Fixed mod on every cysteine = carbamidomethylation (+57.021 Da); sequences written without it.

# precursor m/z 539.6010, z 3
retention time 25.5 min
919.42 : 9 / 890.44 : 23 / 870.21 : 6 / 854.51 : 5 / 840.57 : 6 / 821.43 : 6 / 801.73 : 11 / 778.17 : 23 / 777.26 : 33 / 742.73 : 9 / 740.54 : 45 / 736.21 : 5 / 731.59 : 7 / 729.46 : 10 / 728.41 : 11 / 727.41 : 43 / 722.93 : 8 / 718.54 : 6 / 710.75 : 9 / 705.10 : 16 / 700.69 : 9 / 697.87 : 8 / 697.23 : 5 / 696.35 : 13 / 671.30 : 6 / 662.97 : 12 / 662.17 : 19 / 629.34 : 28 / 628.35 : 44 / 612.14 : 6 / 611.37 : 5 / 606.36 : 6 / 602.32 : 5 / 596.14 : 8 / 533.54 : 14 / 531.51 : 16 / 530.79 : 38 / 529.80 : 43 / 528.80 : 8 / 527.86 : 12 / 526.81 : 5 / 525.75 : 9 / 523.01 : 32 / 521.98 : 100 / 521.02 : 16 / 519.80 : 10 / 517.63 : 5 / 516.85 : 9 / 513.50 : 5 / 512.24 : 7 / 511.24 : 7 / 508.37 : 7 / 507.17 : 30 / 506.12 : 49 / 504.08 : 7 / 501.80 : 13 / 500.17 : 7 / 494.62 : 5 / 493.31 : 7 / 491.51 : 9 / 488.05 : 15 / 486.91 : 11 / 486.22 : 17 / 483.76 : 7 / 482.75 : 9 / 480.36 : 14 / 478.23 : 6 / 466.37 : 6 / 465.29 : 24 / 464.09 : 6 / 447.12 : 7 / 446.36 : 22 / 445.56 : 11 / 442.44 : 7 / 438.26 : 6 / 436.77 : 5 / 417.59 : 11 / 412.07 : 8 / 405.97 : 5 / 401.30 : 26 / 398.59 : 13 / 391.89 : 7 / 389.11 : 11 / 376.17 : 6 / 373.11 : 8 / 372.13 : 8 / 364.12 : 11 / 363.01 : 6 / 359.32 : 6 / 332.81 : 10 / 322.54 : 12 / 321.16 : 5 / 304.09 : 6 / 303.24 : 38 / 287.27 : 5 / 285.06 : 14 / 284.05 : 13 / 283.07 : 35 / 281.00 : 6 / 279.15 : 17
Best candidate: HAQGAYVIDEDDKR, probability 99%
Mods: none | Formula: C68H105N21O25 | Calculated monoisotopic mass: 1615.7590 Da | Precursor mass error: +13.7 ppm | Explained intensity: 22% | Bonds covered: 8 of 13 | Measured neutral mass: 1615.781 Da
Peaks accounted for:
y13++	740.54
b6	628.35
b7	727.41
y2	303.24
y6	777.26
b5	465.29
y7	890.44
y12++	705.10
b7++	364.12
b7 M+1	728.41
b4-H2O	376.17
b8	840.57
b5 M+1	466.37
b9++	478.23

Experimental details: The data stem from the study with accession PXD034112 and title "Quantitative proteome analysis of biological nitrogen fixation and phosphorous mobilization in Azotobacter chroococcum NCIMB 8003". Recorded for this sample: organism: Azotobacter chroococcum; strain: NCIMB 8003; material: cells. The digestion used trypsin. Tandem mass spectra were obtained on Orbitrap Fusion by means of CID fragmentation. Fragment tolerance: 0.5 m/z.